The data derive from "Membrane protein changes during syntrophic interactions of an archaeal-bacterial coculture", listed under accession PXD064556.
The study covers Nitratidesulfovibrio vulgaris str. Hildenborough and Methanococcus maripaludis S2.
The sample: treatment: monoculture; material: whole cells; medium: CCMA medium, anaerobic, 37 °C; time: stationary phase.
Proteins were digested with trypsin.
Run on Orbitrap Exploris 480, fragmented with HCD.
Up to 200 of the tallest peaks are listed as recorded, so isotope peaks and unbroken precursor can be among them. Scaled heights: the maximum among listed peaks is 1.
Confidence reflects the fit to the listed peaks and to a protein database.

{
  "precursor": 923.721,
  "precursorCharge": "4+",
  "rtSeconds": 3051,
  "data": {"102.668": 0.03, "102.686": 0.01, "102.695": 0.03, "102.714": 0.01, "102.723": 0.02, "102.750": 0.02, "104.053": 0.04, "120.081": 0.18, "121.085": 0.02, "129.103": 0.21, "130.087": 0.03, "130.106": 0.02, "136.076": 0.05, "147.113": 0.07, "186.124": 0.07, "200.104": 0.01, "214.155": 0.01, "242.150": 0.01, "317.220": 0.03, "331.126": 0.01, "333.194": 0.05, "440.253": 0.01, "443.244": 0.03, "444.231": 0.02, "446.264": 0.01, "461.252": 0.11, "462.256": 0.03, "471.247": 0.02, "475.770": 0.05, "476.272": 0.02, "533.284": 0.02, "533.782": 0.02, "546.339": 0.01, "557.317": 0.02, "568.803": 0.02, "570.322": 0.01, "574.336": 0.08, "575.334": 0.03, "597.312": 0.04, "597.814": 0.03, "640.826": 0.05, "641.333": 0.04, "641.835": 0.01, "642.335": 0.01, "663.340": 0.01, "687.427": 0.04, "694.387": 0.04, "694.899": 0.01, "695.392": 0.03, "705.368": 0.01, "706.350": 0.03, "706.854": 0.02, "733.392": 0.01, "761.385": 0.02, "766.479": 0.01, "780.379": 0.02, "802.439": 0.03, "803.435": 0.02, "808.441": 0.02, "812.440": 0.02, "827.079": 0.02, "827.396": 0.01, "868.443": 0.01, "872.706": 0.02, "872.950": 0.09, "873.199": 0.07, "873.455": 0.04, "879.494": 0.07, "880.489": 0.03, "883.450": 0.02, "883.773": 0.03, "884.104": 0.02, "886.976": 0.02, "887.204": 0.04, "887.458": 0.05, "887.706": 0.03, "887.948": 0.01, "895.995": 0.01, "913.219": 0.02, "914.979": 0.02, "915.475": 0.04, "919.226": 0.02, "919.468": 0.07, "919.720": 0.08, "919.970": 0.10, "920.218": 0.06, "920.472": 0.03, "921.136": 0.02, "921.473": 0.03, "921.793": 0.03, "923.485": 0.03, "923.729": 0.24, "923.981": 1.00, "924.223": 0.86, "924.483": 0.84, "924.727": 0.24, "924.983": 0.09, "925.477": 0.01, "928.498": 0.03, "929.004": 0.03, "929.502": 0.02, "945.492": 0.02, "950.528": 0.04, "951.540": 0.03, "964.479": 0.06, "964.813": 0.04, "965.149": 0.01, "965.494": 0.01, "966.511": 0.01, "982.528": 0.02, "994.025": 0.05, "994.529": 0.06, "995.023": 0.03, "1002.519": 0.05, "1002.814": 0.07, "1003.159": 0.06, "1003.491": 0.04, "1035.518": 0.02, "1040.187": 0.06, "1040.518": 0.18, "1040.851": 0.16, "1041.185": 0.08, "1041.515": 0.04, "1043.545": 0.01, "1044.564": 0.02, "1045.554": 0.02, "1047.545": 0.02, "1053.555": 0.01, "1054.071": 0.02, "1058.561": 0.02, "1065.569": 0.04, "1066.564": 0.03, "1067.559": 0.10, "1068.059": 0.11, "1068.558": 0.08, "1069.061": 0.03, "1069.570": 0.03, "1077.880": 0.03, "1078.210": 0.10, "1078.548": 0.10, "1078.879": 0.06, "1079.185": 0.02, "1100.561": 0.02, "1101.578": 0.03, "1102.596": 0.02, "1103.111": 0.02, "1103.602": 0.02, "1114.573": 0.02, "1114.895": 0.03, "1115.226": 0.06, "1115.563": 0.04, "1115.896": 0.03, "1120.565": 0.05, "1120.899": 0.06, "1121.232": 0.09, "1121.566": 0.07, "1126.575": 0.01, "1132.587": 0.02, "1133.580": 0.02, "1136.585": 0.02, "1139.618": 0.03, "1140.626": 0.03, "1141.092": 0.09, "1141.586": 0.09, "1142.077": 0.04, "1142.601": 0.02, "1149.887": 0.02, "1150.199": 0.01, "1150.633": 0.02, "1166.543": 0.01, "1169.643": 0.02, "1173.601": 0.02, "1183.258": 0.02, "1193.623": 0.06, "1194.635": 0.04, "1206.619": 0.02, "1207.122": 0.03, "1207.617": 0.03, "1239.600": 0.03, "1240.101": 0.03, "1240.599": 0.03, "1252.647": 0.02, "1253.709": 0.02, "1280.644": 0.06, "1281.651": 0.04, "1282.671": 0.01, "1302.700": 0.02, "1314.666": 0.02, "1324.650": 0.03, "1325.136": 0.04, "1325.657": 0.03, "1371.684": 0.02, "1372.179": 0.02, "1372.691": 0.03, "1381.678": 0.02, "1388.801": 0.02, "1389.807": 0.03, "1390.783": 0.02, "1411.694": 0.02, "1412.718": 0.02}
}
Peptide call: FGKQILDELGIGGERLEMFFMSGADAGKFTEAVK (0.99)
Calculated mass: 3690.8426 Da
Bonds covered: 22 of 33
Protein match: F420-non-reducing hydrogenase vhu iron-sulfur subunit D (vhuD, Q6LWL3)
Organism: Methanococcus maripaludis
Observed mass: 3690.855 Da
Explained peaks:
104.05	imm. M
120.08	imm. F
121.09	imm. F+i
129.10	y_1-H2O
130.09	y_1-NH3
130.11	y_1-H2O+i
147.11	y_1
186.12	GK internal
214.16	QI-CO internal
242.15	QI internal
317.22	y_3
331.13	SGAD internal
333.19	b_3
440.25	y_8(2+)
443.24	b_4-H2O
444.23	b_4-NH3
446.26	y_4
461.25	b_4
462.26	b_4+i
471.25	ILDE internal
475.77	y_9(2+)
476.27	y_9(2+)+i
533.28	y_10(2+)
533.78	y_10(2+)+i
546.34	a_5
557.32	b_5-NH3
568.80	y_11(2+)
574.34	b_5
575.33	b_5+i
597.31	y_12(2+)
597.81	y_12(2+)+i
640.83	y_13(2+)
641.33	y_13(2+)+i
641.84	y_13(2+)+2i
642.34	y_13(2+)+3i
687.43	b_6
694.39	y_6
695.39	y_6+i
706.35	y_14(2+)
706.85	y_14(2+)+i
802.44	b_7
803.44	b_7+i
879.49	y_8
883.45	y_25(3+)
919.23	parent-H2O(4+)
919.47	parent-NH3(4+)
919.72	parent-NH3(4+)+i
919.97	parent-NH3(4+)+2i
920.22	parent-NH3(4+)+3i
921.14	y_26(3+)
921.47	y_26(3+)+i
928.50	b_17(2+)
929.00	b_17(2+)+i
929.50	b_17(2+)+2i
950.53	y_9
951.54	y_9+i
994.03	b_18(2+)
994.53	b_18(2+)+i
995.02	b_18(2+)+2i
1040.19	y_29(3+)
1040.52	y_29(3+)+i
1040.85	y_29(3+)+2i
1041.19	y_29(3+)+3i
1044.56	b_9
1047.55	y_10-H2O
1058.56	b_19-H2O(2+)
1065.57	y_10
1066.56	y_10+i
1067.56	b_19(2+)
1068.06	b_19(2+)+i
1068.56	b_19(2+)+2i
1069.06	b_19(2+)+3i
1077.88	y_30(3+)
1078.21	y_30(3+)+i
1078.55	y_30(3+)+2i
1078.88	y_30(3+)+3i
1120.57	y_31(3+)
1120.90	y_31(3+)+i
1121.23	y_31(3+)+2i
1121.57	y_31(3+)+3i
1132.59	b_20-NH3(2+)
1136.59	y_11
1141.09	b_20(2+)
1141.59	b_20(2+)+i
1193.62	y_12
1194.64	y_12+i
1206.62	b_21(2+)
1207.12	b_21(2+)+i
1207.62	b_21(2+)+2i
1239.60	y_23(2+)
1240.10	y_23(2+)+i
1240.60	y_23(2+)+2i
1253.71	b_12-H2O
1280.64	y_13
1281.65	y_13+i
1324.65	y_25(2+)
1371.68	b_25(2+)
1372.18	b_25(2+)+i
1372.69	b_25(2+)+2i
1411.69	y_14